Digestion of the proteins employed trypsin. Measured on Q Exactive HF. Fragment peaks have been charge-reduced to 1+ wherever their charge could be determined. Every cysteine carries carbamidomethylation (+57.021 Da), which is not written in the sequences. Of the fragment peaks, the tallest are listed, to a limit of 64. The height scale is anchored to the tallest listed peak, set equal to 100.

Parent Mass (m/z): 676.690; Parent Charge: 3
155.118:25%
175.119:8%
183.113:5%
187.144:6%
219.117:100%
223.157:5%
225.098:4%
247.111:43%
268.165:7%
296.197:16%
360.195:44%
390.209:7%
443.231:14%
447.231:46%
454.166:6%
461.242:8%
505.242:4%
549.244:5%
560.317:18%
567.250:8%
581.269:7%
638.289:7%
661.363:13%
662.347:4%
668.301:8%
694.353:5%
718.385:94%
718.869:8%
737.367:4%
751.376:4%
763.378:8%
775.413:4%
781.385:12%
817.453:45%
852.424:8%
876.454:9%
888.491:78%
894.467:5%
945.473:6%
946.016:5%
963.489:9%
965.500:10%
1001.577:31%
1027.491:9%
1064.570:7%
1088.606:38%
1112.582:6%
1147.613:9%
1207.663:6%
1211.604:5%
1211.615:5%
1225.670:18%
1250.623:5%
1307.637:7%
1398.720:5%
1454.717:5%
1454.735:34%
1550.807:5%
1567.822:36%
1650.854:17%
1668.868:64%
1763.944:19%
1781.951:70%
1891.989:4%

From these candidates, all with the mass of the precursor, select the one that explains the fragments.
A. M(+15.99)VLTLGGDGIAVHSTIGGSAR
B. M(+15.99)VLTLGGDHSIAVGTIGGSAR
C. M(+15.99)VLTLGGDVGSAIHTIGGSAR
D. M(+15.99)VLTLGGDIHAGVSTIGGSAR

Answer B: M(+15.99)VLTLGGDHSIAVGTIGGSAR. Number of matched b and y ions: 14 for A, 20 for B, 13 for C and 14 for D.

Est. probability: 99%
What each peak is:
175.119,y1
183.113,b2-CH4SO
219.117,a2
225.098,int(HS)
247.111,b2
296.197,b3-CH4SO
360.195,b3
390.209,y4
443.231,b4-H2O
447.231,y5
461.242,b4
505.242,b10-H2O 2+
560.317,y6
661.363,y7
718.385,y8
718.869,y16-H2O 2+
775.413,y17-H2O 2+
817.453,y9
876.454,b9-CH4SO
888.491,y10
963.489,b10-CH4SO
1001.577,y11
1027.491,b10
1088.606,y12
1147.613,b12-CH4SO
1207.663,y13-H2O
1211.604,b12
1225.670,y13
1454.735,y16
1550.807,y17-NH3
1567.822,y17
1650.854,y18-H2O
1668.868,y18
1763.944,y19-H2O
1781.951,y19